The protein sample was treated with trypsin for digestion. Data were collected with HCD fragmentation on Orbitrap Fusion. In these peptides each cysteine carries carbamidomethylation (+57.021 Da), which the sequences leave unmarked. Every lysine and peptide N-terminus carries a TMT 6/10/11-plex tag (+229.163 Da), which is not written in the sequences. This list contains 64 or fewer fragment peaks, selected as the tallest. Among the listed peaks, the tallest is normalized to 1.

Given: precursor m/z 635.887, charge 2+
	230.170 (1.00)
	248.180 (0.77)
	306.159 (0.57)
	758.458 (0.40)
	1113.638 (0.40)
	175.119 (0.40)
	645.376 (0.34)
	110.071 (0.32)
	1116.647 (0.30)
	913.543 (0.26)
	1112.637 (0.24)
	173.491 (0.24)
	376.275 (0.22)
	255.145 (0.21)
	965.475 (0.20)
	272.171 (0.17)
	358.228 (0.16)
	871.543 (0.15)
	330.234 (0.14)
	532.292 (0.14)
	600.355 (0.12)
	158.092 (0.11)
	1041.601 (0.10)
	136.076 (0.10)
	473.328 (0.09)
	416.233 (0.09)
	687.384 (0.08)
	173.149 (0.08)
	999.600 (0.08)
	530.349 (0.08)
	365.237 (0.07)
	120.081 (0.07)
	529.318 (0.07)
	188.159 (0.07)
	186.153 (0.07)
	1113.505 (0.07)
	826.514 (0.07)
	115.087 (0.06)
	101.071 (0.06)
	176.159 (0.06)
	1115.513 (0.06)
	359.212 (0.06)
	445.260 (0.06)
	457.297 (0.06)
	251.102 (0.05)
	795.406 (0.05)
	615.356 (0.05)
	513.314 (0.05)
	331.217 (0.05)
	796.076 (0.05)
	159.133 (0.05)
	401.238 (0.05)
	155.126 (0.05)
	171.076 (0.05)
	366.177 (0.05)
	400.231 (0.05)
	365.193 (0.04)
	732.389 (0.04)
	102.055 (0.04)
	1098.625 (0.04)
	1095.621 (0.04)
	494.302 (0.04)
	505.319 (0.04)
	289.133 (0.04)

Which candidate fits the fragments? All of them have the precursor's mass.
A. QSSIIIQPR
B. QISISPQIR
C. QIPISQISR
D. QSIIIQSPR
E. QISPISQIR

A. Per candidate, the matched b and y ions number 13 for A, 6 for B, 3 for C, 8 for D and 3 for E.

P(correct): 99%
Fragment assignments: imm Q (101.071), y1-NH3 (158.092), y1 (175.119), intact tag (230.170), y2-NH3 (255.145), y2 (272.171), a1 (330.234), b1 (358.228), y3 (400.231), SSII internal (401.238), b2 (445.260), y4 (513.314), b3 (532.292), b4 (645.376), b5 (758.458), y7 (826.514), b6 (871.543), y8 (913.543), b7 (999.600)